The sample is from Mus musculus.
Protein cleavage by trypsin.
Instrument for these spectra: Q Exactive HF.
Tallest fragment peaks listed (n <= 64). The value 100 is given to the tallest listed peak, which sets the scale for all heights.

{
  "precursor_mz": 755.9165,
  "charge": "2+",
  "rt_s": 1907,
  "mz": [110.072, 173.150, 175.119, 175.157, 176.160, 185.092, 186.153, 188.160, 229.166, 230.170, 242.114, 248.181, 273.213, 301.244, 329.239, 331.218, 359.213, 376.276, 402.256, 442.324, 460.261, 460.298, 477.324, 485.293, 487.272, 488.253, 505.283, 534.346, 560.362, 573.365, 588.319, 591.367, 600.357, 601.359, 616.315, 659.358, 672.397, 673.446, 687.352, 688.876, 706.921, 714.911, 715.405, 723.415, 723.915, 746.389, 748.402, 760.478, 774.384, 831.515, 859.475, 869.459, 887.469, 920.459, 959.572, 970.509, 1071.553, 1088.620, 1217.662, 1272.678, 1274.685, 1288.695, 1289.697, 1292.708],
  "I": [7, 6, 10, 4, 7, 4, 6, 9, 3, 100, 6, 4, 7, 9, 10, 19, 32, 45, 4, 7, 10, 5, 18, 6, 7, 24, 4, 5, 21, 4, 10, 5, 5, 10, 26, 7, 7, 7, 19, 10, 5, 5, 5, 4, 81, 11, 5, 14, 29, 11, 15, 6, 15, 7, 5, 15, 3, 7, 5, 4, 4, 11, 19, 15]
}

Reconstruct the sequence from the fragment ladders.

The uncharged mass of the precursor at m/z 755.9165 (2+) is 1509.818 Da.

Starting from a proton (1.007), the b series reads from the N-terminus:
b1 359.213: +358.206 = E with the terminal +229.16
b2 488.253: +129.040 = E
b3 616.315: +128.062 = Q
b4 687.352: +71.037 = A
b5 774.384: +87.032 = S
b6 887.469: +113.085 = L/I
Last b -> MH+ - H2O (whole peptide): 605.35 = residues not identified by this step

The steps fix [+229.1629]-EEQASL[605.35], where a mass stands for residues that they leave open. Each L may be isoleucine.

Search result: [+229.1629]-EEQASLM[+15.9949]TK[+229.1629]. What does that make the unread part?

M[+15.9949]TK[+229.1629] accounts for the 605.35 gap (calc. 605.341).
Total: 1509.811 Da calculated, 1509.818 Da from the precursor.

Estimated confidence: very strong
Peak labels:
intact tag: 230.170
p-CH4SO++: 723.915
y1: 376.276
b1: 359.213
b5: 774.384
b3: 616.315
b2: 488.253
y3-CH4SO: 560.362
b4: 687.352
a1: 331.218
y2: 477.324
a6: 859.475
b6: 887.469
b7-CH4SO: 970.509
y5-CH4SO: 760.478
y6-CH4SO: 831.515
a5: 746.389
a2: 460.261
a3: 588.319
y4-CH4SO: 673.446
a4: 659.358
y8-CH4SO: 1088.620
b6-H2O: 869.459
y7-CH4SO: 959.572
y2-NH3: 460.298
b8-CH4SO: 1071.553